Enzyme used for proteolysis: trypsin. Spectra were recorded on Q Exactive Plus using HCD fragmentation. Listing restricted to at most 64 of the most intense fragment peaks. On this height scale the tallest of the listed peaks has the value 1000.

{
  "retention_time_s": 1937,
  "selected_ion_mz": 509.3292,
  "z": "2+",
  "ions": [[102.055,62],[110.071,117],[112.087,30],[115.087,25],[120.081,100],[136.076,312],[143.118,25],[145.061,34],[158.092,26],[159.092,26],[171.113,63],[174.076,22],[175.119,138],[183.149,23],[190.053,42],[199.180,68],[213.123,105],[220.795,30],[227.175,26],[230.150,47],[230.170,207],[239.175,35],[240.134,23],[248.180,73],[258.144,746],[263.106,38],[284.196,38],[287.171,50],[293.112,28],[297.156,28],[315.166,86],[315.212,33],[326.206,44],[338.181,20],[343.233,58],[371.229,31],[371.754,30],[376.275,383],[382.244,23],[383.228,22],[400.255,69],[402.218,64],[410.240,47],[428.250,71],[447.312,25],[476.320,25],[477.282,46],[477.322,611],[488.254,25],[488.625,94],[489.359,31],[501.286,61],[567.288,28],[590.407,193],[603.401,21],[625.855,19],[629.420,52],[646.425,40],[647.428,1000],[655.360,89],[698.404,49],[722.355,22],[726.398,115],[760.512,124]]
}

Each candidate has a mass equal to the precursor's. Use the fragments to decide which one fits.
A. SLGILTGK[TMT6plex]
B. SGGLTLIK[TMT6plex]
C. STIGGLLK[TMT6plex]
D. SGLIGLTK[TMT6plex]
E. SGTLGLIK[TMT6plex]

D. Matched fragment ions of the b and y series: 5 for A, 4 for B, 2 for C, 9 for D and 3 for E.

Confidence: 0.99
Peak labels: internal-GL-28 at 143.118, b2 at 145.061, internal-GL at 171.113, internal-LI-28 at 199.180, internal-LI at 227.175, a3 at 230.150, tag ion at 230.170, b3-18 at 240.134, b3 at 258.144, internal-GLI at 284.196, y4-18^2 at 315.212, a4 at 343.233, b4 at 371.229, y5-18^2 at 371.754, y1 at 376.275, a5 at 400.255, b5-18 at 410.240, b5 at 428.250, y2 at 477.322, y3 at 590.407, y4-18 at 629.420, y4 at 647.428, y5 at 760.512